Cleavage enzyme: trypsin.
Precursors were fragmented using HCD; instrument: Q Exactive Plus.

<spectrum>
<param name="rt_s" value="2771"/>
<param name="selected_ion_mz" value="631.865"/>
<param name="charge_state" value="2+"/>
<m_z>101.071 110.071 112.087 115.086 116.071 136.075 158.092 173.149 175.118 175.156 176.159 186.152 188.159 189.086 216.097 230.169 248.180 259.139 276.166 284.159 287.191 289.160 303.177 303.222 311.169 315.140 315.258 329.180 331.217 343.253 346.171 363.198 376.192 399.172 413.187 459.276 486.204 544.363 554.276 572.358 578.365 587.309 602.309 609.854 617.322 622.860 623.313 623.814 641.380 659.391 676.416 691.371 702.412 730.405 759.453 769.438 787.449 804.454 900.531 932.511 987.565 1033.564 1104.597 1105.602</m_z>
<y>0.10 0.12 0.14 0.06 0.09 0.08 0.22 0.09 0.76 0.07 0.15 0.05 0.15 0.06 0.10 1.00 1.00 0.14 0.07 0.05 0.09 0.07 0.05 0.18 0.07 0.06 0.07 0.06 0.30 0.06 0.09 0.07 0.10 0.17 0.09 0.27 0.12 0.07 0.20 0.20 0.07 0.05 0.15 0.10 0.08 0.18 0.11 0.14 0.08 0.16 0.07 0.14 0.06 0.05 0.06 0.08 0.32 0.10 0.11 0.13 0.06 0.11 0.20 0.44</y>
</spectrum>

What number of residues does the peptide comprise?
Peptide length = 9 residues.

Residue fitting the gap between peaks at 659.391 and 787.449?
The gap amounts to 128.058; the matching residue is glutamine (Q) at residue mass 128.059.

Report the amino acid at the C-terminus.
Arginine [R].

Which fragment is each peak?
y1 +R at 175.118; y2 +T at 276.166; y3 +S at 363.198; y6 +SQL at 691.371; y7 +L at 804.454; y8 +Q at 932.511; b1 +[TMT6plex]-T at 331.217; b2 +Q at 459.276; b3 +L at 572.358; b4 +S at 659.391; b5 +Q at 787.449; b6 +L at 900.531; b7 +S at 987.565; y1-NH3 at 158.092; y2-NH3 at 259.139; y3-NH3 at 346.171; y5-NH3 at 587.309; b4-H2O at 641.380; b5-H2O at 769.438; a1 at 303.222; a3 at 544.363; a5 at 759.453; precursor-H2O 2+ at 622.860; internal QLS-H2O at 311.169; internal QLS at 329.180; immonium Q at 101.071; immonium R-NH3 at 112.087; cleaved tag at 230.169

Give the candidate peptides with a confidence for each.
1. [TMT6plex]-TQLSQLSTR (0.99)

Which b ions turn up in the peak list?
b1, b2, b3, b4, b5, b6 and b7.